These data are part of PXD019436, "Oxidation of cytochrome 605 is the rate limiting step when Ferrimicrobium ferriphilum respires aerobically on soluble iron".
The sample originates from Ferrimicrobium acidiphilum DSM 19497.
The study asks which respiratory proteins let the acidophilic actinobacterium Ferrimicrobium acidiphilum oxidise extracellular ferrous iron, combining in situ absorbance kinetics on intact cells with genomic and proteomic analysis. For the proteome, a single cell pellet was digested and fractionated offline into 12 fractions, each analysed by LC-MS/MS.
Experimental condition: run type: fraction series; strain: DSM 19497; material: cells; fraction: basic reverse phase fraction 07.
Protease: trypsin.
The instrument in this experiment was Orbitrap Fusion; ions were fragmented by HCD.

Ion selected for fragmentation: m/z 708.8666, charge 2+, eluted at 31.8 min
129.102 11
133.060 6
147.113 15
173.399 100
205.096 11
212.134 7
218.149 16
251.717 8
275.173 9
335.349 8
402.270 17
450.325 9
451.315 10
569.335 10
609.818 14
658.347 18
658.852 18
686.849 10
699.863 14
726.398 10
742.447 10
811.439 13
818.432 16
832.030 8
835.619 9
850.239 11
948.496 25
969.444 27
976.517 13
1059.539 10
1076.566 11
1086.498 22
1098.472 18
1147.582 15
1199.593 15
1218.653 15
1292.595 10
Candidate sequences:
  TPAAQHFFDALAK - very high
Molecular formula: C66H97N17O18
Calculated monoisotopic mass: 1415.7197 Da
Precursor mass error: -0.8 ppm
Share of listed intensity explained: 41%
Backbone bonds with an ion: 10 of 12
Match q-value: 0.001
Fragment ions: 129.10 y1-H2O; 147.11 y1; 218.15 y2; 402.27 y4; 609.82 y11 2+; 658.35 y12 2+; 658.85 y12 2+ isotope; 699.86 parent-H2O 2+; 811.44 y7; 948.50 y8; 1059.54 y9-NH3; 1076.57 y9; 1086.50 b10; 1147.58 y10; 1199.59 b11